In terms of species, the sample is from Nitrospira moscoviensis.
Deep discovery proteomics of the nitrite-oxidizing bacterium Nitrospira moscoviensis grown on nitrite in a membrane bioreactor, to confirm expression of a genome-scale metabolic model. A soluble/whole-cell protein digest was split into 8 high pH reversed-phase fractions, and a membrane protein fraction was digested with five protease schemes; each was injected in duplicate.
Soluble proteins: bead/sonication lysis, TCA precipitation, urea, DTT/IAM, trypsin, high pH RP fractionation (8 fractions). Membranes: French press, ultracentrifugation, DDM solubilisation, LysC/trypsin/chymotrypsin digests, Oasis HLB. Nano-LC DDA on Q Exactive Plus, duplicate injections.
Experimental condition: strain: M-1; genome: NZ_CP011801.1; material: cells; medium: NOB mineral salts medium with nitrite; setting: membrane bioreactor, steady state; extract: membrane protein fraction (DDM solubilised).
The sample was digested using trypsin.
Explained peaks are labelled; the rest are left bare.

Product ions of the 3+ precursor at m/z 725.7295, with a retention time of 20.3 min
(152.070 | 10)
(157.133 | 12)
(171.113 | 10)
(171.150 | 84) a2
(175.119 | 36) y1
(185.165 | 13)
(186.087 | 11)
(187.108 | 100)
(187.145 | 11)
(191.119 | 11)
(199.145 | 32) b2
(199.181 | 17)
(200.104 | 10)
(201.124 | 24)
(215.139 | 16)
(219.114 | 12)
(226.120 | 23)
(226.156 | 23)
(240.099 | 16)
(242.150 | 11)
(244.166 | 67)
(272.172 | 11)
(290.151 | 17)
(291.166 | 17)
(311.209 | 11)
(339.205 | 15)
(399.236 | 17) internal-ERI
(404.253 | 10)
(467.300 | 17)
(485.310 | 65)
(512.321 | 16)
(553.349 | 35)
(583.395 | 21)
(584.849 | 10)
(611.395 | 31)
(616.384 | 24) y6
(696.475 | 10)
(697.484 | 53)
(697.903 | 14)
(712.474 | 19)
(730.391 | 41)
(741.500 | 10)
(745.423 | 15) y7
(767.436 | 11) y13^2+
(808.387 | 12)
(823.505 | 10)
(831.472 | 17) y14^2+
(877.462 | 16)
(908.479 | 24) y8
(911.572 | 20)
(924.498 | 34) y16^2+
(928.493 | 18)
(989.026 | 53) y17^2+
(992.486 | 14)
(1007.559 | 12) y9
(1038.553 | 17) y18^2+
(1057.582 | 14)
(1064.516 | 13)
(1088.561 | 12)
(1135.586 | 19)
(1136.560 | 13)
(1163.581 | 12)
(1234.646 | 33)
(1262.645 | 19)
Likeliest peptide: VVEGEKERIQVYEGTVIAR
ID confidence: 0.99
PTMs: none | Chemical formula: C95H159N27O31 | Error: -1.3 ppm | Explained intensity: 26% | Bond coverage: 10 of 18 | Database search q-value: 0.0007 | Species: Nitrospira moscoviensis | Precursor neutral mass: 2174.167 Da | Residues whose order the peaks leave open: G4-E5, E7-Q10, G14-A18